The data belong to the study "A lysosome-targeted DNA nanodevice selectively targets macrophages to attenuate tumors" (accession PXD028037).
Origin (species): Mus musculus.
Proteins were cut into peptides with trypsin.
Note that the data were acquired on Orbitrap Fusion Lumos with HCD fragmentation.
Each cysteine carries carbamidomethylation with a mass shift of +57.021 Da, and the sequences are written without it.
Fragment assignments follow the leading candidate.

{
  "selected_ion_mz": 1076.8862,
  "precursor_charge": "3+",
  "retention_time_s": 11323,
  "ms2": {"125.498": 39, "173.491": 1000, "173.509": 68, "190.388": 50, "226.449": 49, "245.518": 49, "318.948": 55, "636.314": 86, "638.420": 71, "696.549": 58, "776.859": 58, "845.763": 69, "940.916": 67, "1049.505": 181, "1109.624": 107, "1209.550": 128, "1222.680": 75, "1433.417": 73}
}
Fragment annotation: y6 at 636.314; y11 at 1049.505; y12 +C at 1209.550; b6 at 638.420; b10 at 1109.624; b11 +L at 1222.680
What it could be:
- IIAQVLEDNLLPGAICSLVCGGADIGTTMAR	about even
Measured neutral mass: 3227.637 Da